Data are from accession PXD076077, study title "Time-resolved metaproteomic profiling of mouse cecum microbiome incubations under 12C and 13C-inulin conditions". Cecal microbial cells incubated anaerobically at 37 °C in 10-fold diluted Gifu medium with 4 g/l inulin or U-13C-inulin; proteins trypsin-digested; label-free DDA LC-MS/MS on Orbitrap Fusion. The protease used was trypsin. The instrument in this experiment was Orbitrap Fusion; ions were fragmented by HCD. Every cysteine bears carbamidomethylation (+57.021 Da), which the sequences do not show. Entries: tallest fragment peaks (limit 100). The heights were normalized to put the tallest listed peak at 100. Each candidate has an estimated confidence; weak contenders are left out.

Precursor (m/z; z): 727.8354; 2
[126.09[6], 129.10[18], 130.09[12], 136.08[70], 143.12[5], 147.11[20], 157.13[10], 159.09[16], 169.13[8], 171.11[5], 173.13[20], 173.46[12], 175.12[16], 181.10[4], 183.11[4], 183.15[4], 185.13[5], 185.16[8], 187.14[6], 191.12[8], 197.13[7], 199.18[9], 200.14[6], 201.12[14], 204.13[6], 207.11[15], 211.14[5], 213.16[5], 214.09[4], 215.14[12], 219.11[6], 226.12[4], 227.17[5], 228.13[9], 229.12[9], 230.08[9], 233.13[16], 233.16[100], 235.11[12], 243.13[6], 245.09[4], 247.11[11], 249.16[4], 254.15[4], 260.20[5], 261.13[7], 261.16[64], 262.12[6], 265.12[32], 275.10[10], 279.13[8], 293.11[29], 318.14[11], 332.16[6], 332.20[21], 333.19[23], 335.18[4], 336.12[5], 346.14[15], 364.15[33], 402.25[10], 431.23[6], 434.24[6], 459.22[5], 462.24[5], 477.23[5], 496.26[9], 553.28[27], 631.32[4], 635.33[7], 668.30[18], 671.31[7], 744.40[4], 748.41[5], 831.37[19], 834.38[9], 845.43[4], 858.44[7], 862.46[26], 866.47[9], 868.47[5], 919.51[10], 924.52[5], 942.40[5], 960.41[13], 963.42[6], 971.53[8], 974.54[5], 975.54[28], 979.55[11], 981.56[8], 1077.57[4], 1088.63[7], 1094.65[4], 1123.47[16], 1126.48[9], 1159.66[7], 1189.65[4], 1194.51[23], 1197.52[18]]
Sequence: IFAYEYN[+0.9840]GYWK [50%]; or LFAYEYN[+0.9840]GYWK [50%]
Mass alone cannot separate the I and L versions.
Observed mass: 1453.656 Da
Fragment assignments, taking the likeliest candidate: y1-H2O 129.10, y1-NH3 130.09, imm Y 136.08, y1 147.11, imm W 159.09, a2 233.16, b2 261.16, b3 332.20, y2 333.19, int YN[+0.9840]G 336.12, int AYE-H2O 346.14, int AYE 364.15, y3 496.26, y4 553.28, y5 668.30, y6 831.37, y7 960.41, y8 1123.47, y9 1194.51